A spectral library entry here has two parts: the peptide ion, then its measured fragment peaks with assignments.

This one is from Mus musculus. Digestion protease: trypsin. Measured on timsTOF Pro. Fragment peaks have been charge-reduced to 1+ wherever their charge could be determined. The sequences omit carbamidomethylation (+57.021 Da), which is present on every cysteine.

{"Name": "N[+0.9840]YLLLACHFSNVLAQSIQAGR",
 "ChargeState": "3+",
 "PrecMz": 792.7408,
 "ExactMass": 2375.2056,
 "ms2": {"215.1573": 102, "251.0990": [219, "a2"], "340.2211": 100, "370.1297": 110, "392.1783": [132, "b3"], "431.2405": [154, "y4"], "433.8385": 142, "468.7504": 105, "506.2642": 165, "517.1862": 118, "528.7648": 159, "530.2548": 113, "543.3684": 102, "544.3204": [317, "y5"], "548.2953": 117, "549.7533": 184, "576.2947": 192, "579.2990": 109, "603.2230": 123, "616.3681": 115, "618.3423": [321, "b5"], "626.2894": 143, "631.3550": [600, "y6"], "641.3638": 145, "645.7940": 119, "654.3072": 139, "658.8143": [183, "b11-H2O(2+)"], "689.3784": [144, "b6"], "699.2597": 235, "717.3137": 120, "719.2767": 105, "743.3748": 160, "749.9785": 139, "759.4073": [647, "y7"], "760.3990": 141, "770.4399": 147, "770.8556": 129, "788.3635": 128, "824.8385": 103, "830.4486": [1000, "y8"], "835.4167": [103, "y15-H2O(2+)"], "845.4040": 145, "910.2576": 154, "926.5056": [244, "y9-NH3"], "927.9811": [232, "y17-NH3(2+)"], "943.5200": [750, "y9"], "945.2617": 153, "953.5156": 134, "963.4953": 112, "970.4716": 104, "985.4968": 149, "1030.4731": 117, "1050.5636": 199, "1061.7135": 213, "1061.9353": 127, "1097.5713": 178, "1122.6000": [107, "y20-NH3(2+)"], "1161.3511": 154, "1320.6038": 236, "1334.6412": [106, "b11"], "1339.6792": 193, "1434.6650": 273, "1759.8617": 233, "1871.9558": [536, "y17"]}}
Match confidence: fairly high

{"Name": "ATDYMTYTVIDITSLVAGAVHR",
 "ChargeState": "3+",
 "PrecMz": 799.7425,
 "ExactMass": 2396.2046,
 "ms2": {"270.1069": [106, "b3-H2O"], "288.1172": [118, "b3"], "312.1759": [72, "y2"], "326.1328": 53, "328.1812": 46, "346.1731": [75, "int. YTV-H2O"], "348.1539": [118, "int. TYT-H2O"], "364.1867": [44, "int. YTV"], "366.1630": [74, "int. TYT"], "410.1352": [83, "int. DYM"], "423.1844": [248, "a4"], "429.2346": [97, "int. TVID"], "447.2214": 106, "451.1785": [140, "b4"], "465.2354": [60, "int. TYTV"], "479.1935": 81, "482.2807": [91, "y4"], "497.2043": [46, "int. MTYT"], "506.2226": 179, "511.1811": [88, "int. TDYM"], "539.3015": [581, "y5"], "542.3187": 49, "560.3044": 49, "564.2126": [51, "b5-H2O"], "578.2625": 160, "582.2194": [123, "b5"], "592.2921": 129, "593.3096": [46, "y6-NH3"], "596.2745": 65, "610.3398": [1000, "y6"], "612.2361": 49, "665.2582": [74, "b6-H2O"], "675.3351": 67, "683.2681": [146, "b6"], "693.3434": 176, "709.4083": [977, "y7"], "742.4321": 45, "757.2836": 65, "788.4163": 68, "806.4289": 49, "821.4820": 68, "822.4922": [407, "y8"], "824.3818": 74, "828.3167": [68, "b7-H2O"], "846.3326": [62, "b7"], "909.5236": [728, "y9"], "919.4749": 62, "929.3693": [68, "b8-H2O"], "987.4498": 50, "1010.4319": 55, "1010.5746": [749, "y10"], "1028.4445": [88, "b9-H2O"], "1123.6598": [249, "y11"], "1220.6451": 46, "1238.6882": [482, "y12"], "1351.7704": [385, "y13"], "1450.8322": [64, "y14"], "1539.7010": 45, "1552.8889": 156, "1714.9456": [217, "y16"], "1797.9811": [62, "y17-H2O"], "1815.9958": [141, "y17"], "1947.0397": [202, "y18"], "2225.1238": [71, "y20"]}}
Match confidence: high